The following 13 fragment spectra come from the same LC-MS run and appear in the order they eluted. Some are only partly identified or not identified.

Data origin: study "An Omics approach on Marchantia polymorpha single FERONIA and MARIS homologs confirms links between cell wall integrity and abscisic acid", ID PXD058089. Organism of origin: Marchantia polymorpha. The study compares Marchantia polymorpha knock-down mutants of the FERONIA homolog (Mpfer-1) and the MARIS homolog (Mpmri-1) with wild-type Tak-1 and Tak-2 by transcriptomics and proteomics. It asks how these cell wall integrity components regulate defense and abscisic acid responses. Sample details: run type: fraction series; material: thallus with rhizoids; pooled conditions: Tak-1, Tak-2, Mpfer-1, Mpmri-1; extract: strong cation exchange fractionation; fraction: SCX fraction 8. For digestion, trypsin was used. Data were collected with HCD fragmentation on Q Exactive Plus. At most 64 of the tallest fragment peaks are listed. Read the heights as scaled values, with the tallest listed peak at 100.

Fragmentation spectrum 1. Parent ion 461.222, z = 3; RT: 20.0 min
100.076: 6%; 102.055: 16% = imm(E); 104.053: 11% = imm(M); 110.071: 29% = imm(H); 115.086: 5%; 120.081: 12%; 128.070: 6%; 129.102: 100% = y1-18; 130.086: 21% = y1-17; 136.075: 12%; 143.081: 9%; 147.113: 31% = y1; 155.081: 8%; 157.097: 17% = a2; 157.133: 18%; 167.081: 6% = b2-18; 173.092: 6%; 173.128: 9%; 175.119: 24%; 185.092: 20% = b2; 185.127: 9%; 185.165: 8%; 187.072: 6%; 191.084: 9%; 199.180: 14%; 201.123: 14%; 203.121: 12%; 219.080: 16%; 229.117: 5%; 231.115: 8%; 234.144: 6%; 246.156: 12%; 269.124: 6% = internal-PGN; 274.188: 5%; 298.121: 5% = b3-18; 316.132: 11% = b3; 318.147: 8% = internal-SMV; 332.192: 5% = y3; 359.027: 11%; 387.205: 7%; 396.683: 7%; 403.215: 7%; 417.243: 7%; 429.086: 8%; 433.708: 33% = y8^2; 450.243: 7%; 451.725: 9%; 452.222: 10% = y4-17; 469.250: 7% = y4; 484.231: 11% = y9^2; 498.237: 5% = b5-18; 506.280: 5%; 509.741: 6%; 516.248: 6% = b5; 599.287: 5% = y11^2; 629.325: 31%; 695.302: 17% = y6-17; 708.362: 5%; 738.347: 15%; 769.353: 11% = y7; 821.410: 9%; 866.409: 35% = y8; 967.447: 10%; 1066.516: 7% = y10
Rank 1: PSMVTPGNEHGQK
Posterior probability: 99%
Calculated monoisotopic mass: 1380.6456 Da
Matched intensity: 53%
Observed mass: 1380.644 Da
Order not fixed by the main ion series: P1-S2, G7-E9, G11-Q12

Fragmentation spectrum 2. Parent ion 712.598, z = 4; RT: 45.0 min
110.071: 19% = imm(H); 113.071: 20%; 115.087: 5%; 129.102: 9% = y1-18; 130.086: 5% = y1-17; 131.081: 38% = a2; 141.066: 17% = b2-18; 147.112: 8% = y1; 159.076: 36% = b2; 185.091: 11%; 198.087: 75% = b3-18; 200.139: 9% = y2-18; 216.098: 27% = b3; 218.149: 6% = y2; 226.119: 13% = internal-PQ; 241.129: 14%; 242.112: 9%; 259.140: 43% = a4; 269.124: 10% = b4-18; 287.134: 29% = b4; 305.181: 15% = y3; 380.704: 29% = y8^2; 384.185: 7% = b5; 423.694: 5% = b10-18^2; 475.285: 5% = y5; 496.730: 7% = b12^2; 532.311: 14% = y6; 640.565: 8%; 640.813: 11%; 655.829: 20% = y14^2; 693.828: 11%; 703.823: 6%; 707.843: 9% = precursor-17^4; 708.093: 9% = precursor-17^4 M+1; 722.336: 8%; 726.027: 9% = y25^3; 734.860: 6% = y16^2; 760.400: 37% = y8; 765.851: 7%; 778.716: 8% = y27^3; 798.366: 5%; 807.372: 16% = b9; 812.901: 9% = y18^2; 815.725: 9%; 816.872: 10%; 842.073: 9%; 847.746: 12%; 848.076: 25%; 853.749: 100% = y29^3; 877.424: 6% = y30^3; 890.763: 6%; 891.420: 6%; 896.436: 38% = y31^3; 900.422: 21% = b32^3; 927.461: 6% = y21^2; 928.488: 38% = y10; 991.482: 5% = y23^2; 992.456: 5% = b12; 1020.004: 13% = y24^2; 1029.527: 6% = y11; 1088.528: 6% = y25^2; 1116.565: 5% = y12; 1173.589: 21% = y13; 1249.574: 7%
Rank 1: GTGAPQGTHGGAGTAGVSAHGSTPAPMGGISAK isolated at M+2
Posterior probability: 99%
Calculated monoisotopic mass: 2844.3573 Da
Matched intensity: 81%
Observed mass: 2846.363 Da (M+2 peak)
Order not fixed by the main ion series: G1-T2, G7-T8, G11-A12, G13-A15, G16-V17, S18-A19, P24-A25, P26-M27, G29-I30

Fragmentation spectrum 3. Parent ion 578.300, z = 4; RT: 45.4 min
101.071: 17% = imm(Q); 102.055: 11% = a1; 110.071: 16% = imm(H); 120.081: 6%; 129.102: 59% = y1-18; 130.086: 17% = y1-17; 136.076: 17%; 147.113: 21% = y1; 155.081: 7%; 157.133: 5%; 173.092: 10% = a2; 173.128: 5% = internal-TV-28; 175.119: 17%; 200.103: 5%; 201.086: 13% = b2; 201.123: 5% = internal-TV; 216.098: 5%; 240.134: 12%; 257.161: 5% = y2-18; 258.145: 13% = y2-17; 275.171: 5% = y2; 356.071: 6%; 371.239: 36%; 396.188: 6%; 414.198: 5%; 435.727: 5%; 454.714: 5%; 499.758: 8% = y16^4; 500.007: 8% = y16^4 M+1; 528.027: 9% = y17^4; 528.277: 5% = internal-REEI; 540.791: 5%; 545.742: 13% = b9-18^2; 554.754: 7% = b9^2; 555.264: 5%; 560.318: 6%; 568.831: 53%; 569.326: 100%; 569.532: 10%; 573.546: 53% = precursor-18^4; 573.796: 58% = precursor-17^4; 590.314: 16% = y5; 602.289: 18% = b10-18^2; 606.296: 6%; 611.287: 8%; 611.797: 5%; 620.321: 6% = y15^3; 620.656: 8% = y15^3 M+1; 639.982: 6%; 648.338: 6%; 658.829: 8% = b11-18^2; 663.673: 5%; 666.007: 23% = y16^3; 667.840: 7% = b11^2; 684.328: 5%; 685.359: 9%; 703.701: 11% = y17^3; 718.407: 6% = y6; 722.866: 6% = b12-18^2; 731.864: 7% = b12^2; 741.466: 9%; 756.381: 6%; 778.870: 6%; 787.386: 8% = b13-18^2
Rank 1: EALHNEREEILQEKDTVQK isolated at M+1
Posterior probability: 99%
Calculated monoisotopic mass: 2308.1659 Da
Matched intensity: 56%
Organism: Marchantia polymorpha
Observed mass: 2309.171 Da (M+1 peak)
Order not fixed by the main ion series: E1-A2, N5-E9, D15-V17

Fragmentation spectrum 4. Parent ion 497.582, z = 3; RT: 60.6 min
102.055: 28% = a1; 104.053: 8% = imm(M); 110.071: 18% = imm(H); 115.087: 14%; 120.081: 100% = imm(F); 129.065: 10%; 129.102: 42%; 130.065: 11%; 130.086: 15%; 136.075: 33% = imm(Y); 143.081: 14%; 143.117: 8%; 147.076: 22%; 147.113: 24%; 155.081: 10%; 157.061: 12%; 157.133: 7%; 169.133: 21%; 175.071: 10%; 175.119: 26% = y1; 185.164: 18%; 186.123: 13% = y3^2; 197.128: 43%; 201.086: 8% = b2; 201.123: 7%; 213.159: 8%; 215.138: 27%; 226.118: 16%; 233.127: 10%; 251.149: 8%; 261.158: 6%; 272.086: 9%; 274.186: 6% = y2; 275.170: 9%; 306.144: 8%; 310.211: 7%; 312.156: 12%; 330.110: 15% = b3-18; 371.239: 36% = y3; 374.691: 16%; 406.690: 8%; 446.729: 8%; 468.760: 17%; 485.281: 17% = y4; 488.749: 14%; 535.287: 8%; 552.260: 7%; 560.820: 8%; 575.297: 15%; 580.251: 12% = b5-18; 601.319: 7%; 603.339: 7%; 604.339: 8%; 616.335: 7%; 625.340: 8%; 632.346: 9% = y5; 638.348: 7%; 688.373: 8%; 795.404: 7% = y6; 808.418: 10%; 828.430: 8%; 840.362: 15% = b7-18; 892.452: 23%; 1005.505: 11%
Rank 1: EAM(ox)LHPYFNPVR isolated at M+1
Posterior probability: 98%
Calculated monoisotopic mass: 1488.7184 Da
Matched intensity: 36%
Organism: Marchantia polymorpha
Observed mass: 1489.724 Da (M+1 peak)
Order not fixed by the main ion series: E1-A2, M3-P6

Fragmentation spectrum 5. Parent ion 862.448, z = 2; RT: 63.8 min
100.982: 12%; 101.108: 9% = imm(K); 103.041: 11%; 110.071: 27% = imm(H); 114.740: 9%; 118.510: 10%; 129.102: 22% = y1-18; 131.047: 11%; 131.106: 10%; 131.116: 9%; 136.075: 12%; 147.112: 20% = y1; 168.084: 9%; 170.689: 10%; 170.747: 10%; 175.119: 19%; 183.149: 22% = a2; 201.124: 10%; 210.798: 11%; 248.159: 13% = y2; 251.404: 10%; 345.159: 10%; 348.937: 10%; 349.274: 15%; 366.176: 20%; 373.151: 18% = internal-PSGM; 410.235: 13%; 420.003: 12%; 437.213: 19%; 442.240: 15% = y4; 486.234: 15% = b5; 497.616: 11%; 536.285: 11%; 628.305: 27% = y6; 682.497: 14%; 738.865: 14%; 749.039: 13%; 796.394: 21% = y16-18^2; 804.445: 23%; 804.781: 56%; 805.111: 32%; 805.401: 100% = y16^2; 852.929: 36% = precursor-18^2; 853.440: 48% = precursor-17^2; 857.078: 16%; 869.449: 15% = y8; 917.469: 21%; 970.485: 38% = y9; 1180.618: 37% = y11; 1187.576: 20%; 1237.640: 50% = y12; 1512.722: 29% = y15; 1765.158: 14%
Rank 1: IPSGMGPITLQGEGHTK isolated at M+1
Posterior probability: 99%
Calculated monoisotopic mass: 1721.8771 Da
Matched intensity: 53%
Organism: Marchantia polymorpha
Observed mass: 1722.881 Da (M+1 peak)
Order not fixed by the main ion series: S3-M5, P7-I8, L10-Q11, G12-E13, G14-H15

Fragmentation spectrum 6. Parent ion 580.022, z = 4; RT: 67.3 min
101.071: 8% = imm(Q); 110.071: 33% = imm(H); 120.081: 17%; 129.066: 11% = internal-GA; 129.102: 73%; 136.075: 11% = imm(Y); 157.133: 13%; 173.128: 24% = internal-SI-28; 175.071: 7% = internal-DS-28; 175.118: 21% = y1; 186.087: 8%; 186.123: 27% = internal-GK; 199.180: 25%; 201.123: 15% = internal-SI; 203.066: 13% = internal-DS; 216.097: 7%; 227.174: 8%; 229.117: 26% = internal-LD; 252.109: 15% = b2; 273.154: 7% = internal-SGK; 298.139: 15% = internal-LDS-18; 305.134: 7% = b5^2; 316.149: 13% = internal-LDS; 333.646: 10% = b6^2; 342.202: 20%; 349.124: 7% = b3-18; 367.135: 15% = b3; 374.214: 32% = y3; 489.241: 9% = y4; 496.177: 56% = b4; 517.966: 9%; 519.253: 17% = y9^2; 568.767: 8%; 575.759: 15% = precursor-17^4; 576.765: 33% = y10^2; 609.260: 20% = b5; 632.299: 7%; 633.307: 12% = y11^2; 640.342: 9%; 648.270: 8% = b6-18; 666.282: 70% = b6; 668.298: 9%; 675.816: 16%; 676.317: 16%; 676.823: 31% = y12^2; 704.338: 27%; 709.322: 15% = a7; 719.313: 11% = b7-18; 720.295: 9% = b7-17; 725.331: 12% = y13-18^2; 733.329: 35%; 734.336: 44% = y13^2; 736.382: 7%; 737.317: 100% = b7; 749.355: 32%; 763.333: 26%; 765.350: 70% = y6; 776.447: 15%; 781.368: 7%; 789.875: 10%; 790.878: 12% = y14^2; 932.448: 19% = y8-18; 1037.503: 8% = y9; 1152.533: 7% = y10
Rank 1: HNDELGALDSIDSGKP(ox)YDQAR
Posterior probability: 55%
Observed mass: 2316.059 Da

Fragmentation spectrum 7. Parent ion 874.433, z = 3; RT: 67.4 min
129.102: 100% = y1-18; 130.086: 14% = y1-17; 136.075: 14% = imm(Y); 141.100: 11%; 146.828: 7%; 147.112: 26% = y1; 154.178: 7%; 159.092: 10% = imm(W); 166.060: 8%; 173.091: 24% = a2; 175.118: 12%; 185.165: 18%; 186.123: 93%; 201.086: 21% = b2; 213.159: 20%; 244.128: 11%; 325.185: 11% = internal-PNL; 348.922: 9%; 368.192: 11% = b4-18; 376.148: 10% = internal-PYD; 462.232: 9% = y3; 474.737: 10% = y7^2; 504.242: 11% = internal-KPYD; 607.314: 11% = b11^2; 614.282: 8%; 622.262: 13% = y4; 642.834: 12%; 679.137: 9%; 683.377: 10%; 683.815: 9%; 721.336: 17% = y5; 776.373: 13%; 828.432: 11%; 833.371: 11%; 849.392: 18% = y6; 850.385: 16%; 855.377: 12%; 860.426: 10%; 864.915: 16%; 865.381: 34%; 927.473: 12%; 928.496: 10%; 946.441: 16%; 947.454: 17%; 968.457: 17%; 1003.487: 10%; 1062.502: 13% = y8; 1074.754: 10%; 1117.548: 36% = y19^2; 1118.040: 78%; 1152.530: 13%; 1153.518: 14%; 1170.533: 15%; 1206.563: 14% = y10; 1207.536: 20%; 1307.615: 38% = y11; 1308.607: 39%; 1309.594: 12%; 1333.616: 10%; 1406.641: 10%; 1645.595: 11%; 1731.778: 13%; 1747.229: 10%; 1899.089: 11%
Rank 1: AEGKPYDKPNLVTGSNVQVC(cam)WEK isolated at M+2
Posterior probability: 95%
Calculated monoisotopic mass: 2618.2799 Da
Matched intensity: 38%
Observed mass: 2620.277 Da (M+2 peak)
Order not fixed by the main ion series: A1-E2, G3-K4, P5-L11, G14-S15, W21-E22

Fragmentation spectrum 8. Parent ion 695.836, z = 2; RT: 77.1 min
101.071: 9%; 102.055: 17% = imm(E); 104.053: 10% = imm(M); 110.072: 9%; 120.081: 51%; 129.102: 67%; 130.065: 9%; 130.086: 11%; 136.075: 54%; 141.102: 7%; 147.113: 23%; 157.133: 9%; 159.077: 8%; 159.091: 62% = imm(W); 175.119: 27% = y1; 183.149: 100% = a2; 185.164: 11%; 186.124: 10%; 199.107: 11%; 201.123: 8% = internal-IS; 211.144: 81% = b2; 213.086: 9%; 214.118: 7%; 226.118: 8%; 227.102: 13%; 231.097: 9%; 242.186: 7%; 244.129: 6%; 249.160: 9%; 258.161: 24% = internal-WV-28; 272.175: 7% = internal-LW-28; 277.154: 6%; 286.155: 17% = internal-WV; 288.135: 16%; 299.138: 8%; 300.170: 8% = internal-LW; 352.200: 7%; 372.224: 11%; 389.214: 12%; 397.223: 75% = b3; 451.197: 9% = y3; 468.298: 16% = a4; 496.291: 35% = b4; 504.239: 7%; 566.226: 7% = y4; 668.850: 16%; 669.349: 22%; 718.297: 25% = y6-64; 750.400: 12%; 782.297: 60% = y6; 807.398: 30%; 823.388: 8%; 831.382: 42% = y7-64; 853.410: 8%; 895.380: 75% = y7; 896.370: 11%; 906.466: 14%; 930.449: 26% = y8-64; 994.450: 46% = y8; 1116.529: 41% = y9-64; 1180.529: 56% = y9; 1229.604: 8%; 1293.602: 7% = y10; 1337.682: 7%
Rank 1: PLWVISEDM(ox)ER
Posterior probability: 99%
Calculated monoisotopic mass: 1389.6599 Da
Matched intensity: 61%
Organism: Marchantia polymorpha
Observed mass: 1389.657 Da
Order not fixed by the main ion series: S6-E7, M9-E10

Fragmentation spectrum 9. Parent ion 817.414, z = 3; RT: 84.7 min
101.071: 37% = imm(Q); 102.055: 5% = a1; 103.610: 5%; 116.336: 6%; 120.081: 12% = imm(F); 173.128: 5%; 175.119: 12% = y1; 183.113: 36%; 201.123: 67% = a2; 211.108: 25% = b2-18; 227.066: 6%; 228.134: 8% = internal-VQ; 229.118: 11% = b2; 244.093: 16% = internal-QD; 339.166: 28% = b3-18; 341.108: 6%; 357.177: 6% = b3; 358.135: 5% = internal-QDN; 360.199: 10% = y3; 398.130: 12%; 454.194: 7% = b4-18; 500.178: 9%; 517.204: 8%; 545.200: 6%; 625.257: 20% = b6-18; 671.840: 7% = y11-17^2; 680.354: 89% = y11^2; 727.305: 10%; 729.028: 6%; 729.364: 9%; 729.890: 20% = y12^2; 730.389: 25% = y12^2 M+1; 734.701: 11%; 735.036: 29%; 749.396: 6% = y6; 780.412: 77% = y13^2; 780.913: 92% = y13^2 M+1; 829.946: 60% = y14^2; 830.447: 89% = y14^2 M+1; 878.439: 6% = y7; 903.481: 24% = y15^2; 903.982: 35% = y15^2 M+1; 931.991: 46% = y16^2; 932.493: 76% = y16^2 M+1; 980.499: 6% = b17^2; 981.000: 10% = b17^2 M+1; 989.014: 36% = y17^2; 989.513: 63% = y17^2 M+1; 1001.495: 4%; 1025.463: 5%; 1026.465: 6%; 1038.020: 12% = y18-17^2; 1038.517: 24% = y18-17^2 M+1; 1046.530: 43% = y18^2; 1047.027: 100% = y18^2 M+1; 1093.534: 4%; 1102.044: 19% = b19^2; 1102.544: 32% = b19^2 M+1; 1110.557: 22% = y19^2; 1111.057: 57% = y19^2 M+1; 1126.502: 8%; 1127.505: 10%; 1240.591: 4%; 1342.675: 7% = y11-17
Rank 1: EVQDNGFVTVPLRDEFLENAR isolated at M+2
Posterior probability: 99%
Calculated monoisotopic mass: 2447.2081 Da
Matched intensity: 87%
Organism: Marchantia polymorpha
Observed mass: 2449.220 Da (M+2 peak)
Order not fixed by the main ion series: E1-V2, P11-D14, F16-L17

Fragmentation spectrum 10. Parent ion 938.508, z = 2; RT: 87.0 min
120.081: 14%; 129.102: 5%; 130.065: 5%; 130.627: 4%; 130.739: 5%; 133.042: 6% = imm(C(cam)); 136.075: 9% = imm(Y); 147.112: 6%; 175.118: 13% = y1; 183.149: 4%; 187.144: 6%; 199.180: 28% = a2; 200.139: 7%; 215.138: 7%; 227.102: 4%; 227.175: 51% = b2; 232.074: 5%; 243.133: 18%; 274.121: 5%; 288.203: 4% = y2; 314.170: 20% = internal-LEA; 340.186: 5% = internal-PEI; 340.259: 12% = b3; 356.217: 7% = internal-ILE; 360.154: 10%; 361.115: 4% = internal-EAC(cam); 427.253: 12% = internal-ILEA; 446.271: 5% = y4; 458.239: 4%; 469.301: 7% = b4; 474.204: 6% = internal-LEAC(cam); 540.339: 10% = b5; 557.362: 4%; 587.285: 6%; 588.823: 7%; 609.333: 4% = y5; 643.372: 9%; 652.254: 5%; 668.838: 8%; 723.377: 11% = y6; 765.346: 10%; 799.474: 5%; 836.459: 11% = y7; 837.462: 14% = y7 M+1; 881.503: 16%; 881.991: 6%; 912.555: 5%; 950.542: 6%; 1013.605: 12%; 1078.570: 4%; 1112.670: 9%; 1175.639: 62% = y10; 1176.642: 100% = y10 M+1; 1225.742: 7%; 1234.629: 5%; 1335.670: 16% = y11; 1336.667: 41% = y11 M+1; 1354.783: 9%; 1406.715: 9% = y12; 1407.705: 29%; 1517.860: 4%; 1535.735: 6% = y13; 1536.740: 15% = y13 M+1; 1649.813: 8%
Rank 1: LILEAC(cam)PEIINYGTIR isolated at M+1
Posterior probability: 99%
Calculated monoisotopic mass: 1873.9972 Da
Matched intensity: 63%
Observed mass: 1875.001 Da (M+1 peak)
Order not fixed by the main ion series: P7-I9, G13-T14

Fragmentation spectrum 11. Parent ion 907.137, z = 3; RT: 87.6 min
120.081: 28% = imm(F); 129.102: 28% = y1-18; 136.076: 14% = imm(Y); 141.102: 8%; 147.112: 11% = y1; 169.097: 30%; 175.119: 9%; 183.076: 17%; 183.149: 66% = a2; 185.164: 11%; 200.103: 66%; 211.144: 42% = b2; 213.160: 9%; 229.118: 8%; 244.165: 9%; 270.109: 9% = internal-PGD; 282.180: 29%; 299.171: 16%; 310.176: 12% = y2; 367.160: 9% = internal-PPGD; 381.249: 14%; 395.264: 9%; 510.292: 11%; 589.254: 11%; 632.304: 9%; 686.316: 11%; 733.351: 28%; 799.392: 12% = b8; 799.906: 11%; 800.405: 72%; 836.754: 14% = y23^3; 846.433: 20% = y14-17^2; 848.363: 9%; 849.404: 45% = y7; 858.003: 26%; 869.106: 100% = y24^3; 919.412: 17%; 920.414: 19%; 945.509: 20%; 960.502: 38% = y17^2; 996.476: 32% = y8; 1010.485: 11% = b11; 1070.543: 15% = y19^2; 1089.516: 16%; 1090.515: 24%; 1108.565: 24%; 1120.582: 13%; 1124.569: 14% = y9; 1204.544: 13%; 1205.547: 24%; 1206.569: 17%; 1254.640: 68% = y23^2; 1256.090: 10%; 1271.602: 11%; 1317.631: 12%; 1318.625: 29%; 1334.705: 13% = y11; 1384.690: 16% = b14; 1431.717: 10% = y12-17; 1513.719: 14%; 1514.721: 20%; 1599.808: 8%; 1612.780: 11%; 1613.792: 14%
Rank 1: LPPGDVGYPGGIFNPLKFPANQEYK isolated at M+1
Posterior probability: 90%
Calculated monoisotopic mass: 2717.3853 Da
Matched intensity: 46%
Organism: Marchantia polymorpha
Observed mass: 2718.389 Da (M+1 peak)
Order not fixed by the main ion series: P3-V6, G7-Y8, P9-G11, I12-N14, P15-L16, P19-E23

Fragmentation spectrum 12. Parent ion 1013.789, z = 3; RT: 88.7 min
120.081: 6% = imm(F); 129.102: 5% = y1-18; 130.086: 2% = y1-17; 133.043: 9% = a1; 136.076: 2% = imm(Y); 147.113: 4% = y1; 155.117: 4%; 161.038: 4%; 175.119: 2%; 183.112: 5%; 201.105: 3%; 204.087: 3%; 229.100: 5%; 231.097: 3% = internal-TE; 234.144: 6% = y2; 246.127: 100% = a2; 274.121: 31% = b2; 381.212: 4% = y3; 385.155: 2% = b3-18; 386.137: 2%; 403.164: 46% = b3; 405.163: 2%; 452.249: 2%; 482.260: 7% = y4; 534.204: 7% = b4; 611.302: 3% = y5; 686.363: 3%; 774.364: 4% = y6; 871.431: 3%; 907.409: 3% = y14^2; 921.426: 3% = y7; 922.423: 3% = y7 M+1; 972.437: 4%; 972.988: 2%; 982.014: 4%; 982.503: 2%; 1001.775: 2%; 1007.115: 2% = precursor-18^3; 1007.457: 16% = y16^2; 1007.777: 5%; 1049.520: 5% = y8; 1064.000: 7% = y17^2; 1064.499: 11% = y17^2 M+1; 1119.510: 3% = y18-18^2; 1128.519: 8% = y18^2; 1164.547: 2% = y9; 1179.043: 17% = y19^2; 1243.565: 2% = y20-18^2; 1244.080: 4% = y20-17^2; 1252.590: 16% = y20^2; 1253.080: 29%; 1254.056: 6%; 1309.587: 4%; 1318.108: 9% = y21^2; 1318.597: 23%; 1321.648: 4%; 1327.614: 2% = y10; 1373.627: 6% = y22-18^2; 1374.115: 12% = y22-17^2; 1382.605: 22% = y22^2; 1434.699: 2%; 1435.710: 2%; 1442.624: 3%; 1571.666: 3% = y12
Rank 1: C(cam)IEMFTEIAENKEDYDKFYETFSK isolated at M+2
Posterior probability: 99%
Calculated monoisotopic mass: 3036.3409 Da
Matched intensity: 75%
Organism: Marchantia polymorpha
Observed mass: 3038.345 Da (M+2 peak)
Order not fixed by the main ion series: C1-I2, A9-E10, N11-K12, E13-D14

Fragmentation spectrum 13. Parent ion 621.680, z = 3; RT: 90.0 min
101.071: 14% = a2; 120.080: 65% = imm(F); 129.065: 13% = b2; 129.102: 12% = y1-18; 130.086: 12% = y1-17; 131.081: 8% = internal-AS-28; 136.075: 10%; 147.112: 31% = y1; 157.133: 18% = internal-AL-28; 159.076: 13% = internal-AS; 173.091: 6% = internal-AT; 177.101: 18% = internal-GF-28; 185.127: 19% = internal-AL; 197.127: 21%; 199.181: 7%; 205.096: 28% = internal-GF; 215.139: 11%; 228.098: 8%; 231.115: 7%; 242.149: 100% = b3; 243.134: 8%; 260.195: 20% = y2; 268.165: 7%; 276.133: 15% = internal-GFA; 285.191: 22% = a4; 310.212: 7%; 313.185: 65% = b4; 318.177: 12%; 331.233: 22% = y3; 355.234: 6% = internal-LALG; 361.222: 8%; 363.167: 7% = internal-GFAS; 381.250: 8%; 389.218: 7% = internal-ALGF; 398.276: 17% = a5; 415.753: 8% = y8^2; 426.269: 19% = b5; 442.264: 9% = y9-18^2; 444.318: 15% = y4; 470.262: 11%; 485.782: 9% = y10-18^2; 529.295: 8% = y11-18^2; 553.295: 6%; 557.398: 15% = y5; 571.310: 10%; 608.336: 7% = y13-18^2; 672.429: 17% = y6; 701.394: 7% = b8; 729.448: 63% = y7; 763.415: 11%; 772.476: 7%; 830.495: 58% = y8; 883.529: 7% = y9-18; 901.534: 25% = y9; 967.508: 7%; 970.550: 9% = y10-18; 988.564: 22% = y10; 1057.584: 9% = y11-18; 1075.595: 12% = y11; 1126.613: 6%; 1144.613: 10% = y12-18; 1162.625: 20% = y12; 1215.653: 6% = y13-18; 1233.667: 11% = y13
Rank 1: GALALGFASSSATGDILAIK
Posterior probability: 99%
Calculated monoisotopic mass: 1862.0149 Da
Matched intensity: 84%
Organism: Marchantia polymorpha
Observed mass: 1862.018 Da
Order not fixed by the main ion series: G1-A2, G6-F7